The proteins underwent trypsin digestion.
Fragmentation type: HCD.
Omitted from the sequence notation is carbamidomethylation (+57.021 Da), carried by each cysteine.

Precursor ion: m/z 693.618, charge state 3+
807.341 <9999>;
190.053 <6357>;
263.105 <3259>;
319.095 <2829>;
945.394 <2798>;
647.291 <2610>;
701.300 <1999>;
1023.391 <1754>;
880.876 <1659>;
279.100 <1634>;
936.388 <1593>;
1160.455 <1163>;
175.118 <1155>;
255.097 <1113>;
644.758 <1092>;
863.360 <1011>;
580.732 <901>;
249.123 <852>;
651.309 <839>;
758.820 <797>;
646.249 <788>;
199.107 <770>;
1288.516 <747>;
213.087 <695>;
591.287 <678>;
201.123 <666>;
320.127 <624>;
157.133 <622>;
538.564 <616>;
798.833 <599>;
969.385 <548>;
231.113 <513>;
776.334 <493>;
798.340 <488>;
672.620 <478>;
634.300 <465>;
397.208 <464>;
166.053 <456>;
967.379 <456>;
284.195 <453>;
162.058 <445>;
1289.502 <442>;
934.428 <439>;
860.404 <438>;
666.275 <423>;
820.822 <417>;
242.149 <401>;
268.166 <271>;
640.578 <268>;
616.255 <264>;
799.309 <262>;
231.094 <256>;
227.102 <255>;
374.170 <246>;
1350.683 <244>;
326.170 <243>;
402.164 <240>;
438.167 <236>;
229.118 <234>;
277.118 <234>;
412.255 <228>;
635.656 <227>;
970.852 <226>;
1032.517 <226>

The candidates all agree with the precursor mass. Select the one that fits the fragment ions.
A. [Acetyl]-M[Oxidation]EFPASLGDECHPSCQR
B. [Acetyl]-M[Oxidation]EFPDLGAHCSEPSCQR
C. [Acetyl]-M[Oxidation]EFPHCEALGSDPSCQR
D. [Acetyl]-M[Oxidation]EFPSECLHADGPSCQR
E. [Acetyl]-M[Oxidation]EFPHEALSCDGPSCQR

B fits best.

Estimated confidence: 99%
Annotated peaks: 162.058 a1 | 175.118 y1 | 190.053 b1 | 199.107 EP-CO internal | 201.123 DL-CO internal | 213.087 PD internal | 227.102 EP internal | 229.118 DL internal | 242.149 LGA internal | 249.123 EF-CO internal | 255.097 b2-CH4SO | 277.118 EF internal | 319.095 b2 | 326.170 PDL internal | 374.170 EFP internal | 402.164 b3-CH4SO | 438.167 a3 | 538.564 y14^3 | 580.732 y9^2 | 591.287 PDLGAH internal | 616.255 y10^2 | 644.758 y11^2 | 647.291 y5 | 701.300 y12^2 | 758.820 y13^2 | 776.334 y6 | 798.340 y14-H2O^2 | 798.833 y14-NH3^2 | 807.341 y14^2 | 863.360 y7 | 880.876 y15^2 | 936.388 y16-H2O^2 | 945.394 y16^2 | 1023.391 y8 | 1160.455 y9 | 1288.516 y11